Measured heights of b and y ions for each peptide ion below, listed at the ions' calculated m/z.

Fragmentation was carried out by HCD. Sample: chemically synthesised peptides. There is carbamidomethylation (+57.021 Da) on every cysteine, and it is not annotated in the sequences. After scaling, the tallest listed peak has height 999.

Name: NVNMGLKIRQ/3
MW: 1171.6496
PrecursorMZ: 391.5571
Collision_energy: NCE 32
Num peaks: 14
147.076 487 y1
214.119 140 b2
272.682 216 y4^2
303.178 354 y2
329.224 88 y5^2
357.735 835 y6^2
416.262 947 y3
423.255 556 y7^2
480.276 455 y8^2
529.811 170 y9^2
544.357 719 y4
657.441 161 y5
714.462 999 y6
845.503 162 y7

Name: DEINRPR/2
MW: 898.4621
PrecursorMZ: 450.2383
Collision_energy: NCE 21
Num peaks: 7
175.119 45 y1
245.077 112 b2
272.172 90 y2
328.204 234 y5^2
392.725 999 y6^2
542.316 51 y4
628.305 90 b5

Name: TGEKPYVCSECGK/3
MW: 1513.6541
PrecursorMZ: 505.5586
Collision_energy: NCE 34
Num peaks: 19
147.113 248 y1
159.076 384 b2
204.134 278 y2
288.119 131 b3
338.669 125 b6^2
364.165 653 y3
370.639 130 y6^2
468.218 191 b8^2
493.208 259 y4
550.231 274 y9^2
580.240 916 y5
614.278 277 y10^2
676.330 881 b6
678.800 117 y11^2
707.310 220 y12^2
740.270 999 y6
775.398 259 b7
839.339 163 y7
1099.455 588 y9

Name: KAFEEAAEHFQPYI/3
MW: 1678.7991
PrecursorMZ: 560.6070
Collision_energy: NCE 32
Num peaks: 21
132.102 361 y1
200.139 38 b2
295.165 68 y2
303.150 11 b5^2
338.669 14 b6^2
347.208 16 b3
392.218 60 y3
476.250 34 b4
507.238 333 b9^2
580.772 310 b10^2
605.293 60 b5
644.801 999 b11^2
667.307 7 y11^2
676.330 41 b6
693.328 86 b12^2
747.367 25 b7
774.859 22 b13^2
876.410 73 b8
1013.469 33 b9
1160.537 36 b10
1288.596 11 b11